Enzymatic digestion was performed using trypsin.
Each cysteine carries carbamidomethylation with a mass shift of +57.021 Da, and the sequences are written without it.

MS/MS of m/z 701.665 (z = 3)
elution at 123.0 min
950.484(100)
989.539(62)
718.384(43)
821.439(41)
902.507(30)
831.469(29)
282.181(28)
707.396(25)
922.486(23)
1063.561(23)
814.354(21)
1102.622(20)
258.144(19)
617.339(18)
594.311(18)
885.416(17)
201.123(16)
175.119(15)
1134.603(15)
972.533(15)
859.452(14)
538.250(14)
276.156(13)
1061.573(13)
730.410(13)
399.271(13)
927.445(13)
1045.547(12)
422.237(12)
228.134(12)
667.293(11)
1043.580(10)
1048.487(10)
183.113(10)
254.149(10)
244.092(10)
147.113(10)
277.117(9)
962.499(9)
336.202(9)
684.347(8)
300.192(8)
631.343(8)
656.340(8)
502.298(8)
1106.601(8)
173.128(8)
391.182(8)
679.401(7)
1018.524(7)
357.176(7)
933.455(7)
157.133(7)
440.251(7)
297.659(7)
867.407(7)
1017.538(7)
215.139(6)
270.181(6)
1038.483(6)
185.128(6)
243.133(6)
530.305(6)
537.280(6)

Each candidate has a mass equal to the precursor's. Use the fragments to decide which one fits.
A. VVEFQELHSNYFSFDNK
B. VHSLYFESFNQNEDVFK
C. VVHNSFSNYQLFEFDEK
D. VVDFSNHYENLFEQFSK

Option: C; peptide: VVHNSFSNYQLFEFDEK. Per candidate, the matched b and y ions number 1 for A, 1 for B, 12 for C and 1 for D.

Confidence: 0.99
Peaks accounted for: y1 147.113 | y2-H2O 258.144 | y2 276.156 | b3 336.202 | y3 391.182 | b5 537.280 | y4 538.250 | y5 667.293 | b6 684.347 | y6 814.354 | b8-H2O 867.407 | b8 885.416 | y7 927.445 | y8-NH3 1038.483 | b9 1048.487